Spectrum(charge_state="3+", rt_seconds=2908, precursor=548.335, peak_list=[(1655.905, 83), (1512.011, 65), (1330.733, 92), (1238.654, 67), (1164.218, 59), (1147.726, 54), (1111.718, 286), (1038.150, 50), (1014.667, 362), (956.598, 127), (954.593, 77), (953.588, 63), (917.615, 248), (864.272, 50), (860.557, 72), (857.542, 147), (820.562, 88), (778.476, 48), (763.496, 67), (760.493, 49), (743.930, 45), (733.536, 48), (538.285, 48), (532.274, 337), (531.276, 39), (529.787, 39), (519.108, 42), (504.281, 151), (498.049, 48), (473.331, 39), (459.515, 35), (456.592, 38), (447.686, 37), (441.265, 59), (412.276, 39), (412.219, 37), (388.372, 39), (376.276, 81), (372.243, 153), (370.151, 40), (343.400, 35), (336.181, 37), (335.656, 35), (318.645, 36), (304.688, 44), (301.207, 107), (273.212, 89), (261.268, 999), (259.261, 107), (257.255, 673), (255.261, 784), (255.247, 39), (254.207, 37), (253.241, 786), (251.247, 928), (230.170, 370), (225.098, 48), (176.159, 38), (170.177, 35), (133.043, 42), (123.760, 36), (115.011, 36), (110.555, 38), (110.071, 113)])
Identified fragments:
m/z 376.276: y1 +K(tmt)
m/z 733.536: y2 +K(tmt)
m/z 820.562: y3 +S
m/z 917.615: y4 +P
m/z 1014.667: y5 +P
m/z 1111.718: y6 +P
m/z 301.207: b1 +(tmt)-A
m/z 372.243: b2 +A
m/z 532.274: b3 +C(cam)
m/z 273.212: a1
m/z 504.281: a3
m/z 133.043: Imm-C(cam)
m/z 230.170: tag ion
Leading candidate: (tmt)-AAC(cam)PPPSK(tmt)K(tmt)
Est. probability: 99%
PTMs: a TMT 6/10/11-plex tag on the N-terminus, carbamidomethylation on C3, a TMT 6/10/11-plex tag on K8 and a TMT 6/10/11-plex tag on K9 | Molecular formula: C65[13C]12H130N15[15N]3O18S | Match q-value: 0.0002 | From protein: Heterogeneous nuclear ribonucleoprotein U-like protein 1 (MGAL_10B089237, A0A8B6GMB0) | Stretches of unproven order: none

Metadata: The sample was obtained from Mytilus galloprovincialis. Recorded for this sample: run type: fraction series; material: gills; mixed conditions: control, solvent control (acetone) and TDCPP 10 µg/L at 7 and 28 days; extract: high pH reversed-phase peptide fraction; fraction: fraction 7. The peptides result from digestion with trypsin. The peptides were measured on LTQ Orbitrap Elite.